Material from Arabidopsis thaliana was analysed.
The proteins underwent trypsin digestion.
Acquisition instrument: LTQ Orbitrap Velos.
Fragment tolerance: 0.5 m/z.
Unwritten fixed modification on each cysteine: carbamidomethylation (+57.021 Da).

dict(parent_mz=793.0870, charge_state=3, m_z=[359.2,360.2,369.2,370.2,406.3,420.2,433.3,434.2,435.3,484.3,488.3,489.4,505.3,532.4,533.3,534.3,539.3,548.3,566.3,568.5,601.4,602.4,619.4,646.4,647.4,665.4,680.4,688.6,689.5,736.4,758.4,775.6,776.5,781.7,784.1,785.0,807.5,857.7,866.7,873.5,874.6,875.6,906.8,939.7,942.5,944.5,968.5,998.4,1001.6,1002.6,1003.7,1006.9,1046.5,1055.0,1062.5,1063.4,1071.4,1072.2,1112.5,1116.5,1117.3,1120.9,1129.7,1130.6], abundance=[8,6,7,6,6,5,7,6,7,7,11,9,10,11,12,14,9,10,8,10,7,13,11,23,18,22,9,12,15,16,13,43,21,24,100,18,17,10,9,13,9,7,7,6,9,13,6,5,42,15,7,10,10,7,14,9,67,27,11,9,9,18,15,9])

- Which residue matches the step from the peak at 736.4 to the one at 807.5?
  The residue matching the gap of 71.1 is alanine (A), residue mass 71.0.

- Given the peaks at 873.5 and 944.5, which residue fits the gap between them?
  Spacing 71.0 -> alanine (A), residue mass 71.0.

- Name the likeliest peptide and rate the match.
  HVEEAVAAKEALQGANLNGSQIK
Confidence: 99%
Next best: -

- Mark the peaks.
  y5 532.4; b5-H2O or y16 3+ 548.3; b5 566.3; b11 2+ 568.5; y6 646.4; b6 665.4; b7 736.4; b8 807.5; b17 2+ 866.7; y8 873.5; y8 isotope 874.6; y18 2+ 906.8; y9 944.5; y10 1001.6; y10 isotope 1002.6; y20 2+ 1006.9; y21 2+ 1071.4; y22 2+ 1120.9; y11 1129.7; y11 isotope 1130.6

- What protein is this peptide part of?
  Flowering time control protein FPA (FPA, Q8LPQ9), residues 62 to 84 (shared; other genes: 5).

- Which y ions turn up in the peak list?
  y5, y6, y8, y9, y10, y11, y18, y20, y21 and y22.